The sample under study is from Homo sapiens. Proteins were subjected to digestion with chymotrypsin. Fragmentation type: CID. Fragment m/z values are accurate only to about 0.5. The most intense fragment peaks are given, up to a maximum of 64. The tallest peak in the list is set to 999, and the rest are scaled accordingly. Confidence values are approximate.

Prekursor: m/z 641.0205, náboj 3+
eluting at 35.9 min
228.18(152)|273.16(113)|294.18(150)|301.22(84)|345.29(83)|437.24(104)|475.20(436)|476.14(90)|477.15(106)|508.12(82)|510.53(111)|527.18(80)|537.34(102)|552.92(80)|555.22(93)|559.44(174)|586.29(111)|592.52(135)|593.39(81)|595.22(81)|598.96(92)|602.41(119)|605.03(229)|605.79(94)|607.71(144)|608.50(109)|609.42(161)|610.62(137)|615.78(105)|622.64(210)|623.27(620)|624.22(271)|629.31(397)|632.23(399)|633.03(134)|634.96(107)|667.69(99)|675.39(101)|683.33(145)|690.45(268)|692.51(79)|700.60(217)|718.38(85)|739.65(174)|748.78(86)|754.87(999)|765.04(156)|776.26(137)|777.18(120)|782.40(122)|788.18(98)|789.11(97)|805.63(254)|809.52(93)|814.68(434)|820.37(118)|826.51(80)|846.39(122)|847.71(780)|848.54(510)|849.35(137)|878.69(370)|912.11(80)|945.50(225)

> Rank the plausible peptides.
VQTDKPIYKPEQTVKF
Certainty: 99%
Could also be: none

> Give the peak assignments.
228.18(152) b2+|273.16(113) ?|294.18(150) y2+|301.22(84) a3+|345.29(83) ?|437.24(104) ?|475.20(436) ?|476.14(90) ?|477.15(106) ?|508.12(82) ?|510.53(111) ?|527.18(80) ?|537.34(102) b9++|552.92(80) ?|555.22(93) ?|559.44(174) ?|586.29(111) ?|592.52(135) ?|593.39(81) ?|595.22(81) ?|598.96(92) ?|602.41(119) ?|605.03(229) ?|605.79(94) ?|607.71(144) ?|608.50(109) ?|609.42(161) ?|610.62(137) ?|615.78(105) ?|622.64(210) ?|623.27(620) ?|624.22(271) ?|629.31(397) ?|632.23(399) ?|633.03(134) ?|634.96(107) ?|667.69(99) ?|675.39(101) y11++|683.33(145) ?|690.45(268) ?|692.51(79) ?|700.60(217) ?|718.38(85) ?|739.65(174) y12++|748.78(86) ?|754.87(999) ?|765.04(156) b13++|776.26(137) ?|777.18(120) ?|782.40(122) b7+|788.18(98) ?|789.11(97) ?|805.63(254) b14-H2O++|809.52(93) ?|814.68(434) b14++|820.37(118) ?|826.51(80) ?|846.39(122) ?|847.71(780) y14++|848.54(510) ?|849.35(137) ?|878.69(370) b15++|912.11(80) ?|945.50(225) b8+

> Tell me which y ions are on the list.
y2, y11, y12 and y14.